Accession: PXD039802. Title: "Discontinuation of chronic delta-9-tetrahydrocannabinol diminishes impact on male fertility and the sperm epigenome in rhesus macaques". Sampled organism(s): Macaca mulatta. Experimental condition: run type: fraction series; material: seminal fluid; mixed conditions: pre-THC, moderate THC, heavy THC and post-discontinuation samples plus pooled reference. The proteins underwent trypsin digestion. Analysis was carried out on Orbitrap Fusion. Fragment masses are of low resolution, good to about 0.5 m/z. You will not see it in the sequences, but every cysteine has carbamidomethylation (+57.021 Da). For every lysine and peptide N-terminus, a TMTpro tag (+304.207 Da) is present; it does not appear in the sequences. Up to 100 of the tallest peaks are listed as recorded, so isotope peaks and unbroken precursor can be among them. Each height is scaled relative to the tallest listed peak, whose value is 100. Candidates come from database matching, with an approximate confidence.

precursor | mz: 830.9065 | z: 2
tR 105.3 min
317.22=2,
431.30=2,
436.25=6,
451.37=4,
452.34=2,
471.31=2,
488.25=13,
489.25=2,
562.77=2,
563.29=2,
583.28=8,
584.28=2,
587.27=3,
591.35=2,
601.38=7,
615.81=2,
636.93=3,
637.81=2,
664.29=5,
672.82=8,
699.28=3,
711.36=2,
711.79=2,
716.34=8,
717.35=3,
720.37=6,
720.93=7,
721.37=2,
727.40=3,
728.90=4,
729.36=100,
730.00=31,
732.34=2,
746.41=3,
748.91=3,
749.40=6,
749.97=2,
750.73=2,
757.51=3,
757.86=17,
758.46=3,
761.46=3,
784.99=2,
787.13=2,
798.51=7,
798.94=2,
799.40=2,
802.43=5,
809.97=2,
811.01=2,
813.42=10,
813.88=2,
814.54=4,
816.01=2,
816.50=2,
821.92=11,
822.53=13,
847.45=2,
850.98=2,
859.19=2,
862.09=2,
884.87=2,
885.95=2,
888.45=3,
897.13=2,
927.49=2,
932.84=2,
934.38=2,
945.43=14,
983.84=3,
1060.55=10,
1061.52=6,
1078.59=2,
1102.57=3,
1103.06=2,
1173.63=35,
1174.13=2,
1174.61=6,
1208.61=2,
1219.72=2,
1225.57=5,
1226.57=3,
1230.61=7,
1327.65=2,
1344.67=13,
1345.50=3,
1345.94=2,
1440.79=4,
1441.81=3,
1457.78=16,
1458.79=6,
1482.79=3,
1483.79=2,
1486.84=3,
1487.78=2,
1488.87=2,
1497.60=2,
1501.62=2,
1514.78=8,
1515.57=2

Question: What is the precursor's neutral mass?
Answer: Evaluating 2 × (m/z − 1.00728) gives 1659.798 Da.

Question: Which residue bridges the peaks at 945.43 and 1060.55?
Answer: Subtraction gives 115.12, which matches the residue mass of aspartate (D) (115.03).

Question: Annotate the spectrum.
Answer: b8 (1173.63) | b11 (1457.78) | b6 (945.43) | b10 (1344.67) | y5 (488.25) | parent-H2O 2+ (821.92) | b7 (1060.55) | b12 (1514.78) | y7 (716.34) | y6 (601.38) | b9 (1230.61) | b1 (436.25) | b11 isotope (1458.79) | y12 (1225.57) | b11-NH3 (1440.79) | y7 isotope (717.35) | y12 isotope (1226.57) | b11-NH3 isotope (1441.81) | b4 (727.40) | b10 isotope (1345.50) | y8 (847.45) | y4 (431.30) | b10-NH3 (1327.65) | y11 (1078.59) | y3 (317.22) | y5 isotope (489.25)

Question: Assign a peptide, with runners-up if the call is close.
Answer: MFGSSMDLGNLGQ
Match confidence: 99%

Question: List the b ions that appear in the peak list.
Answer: b1, b4, b6, b7, b8, b9, b10, b11 and b12.

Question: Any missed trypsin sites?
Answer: None.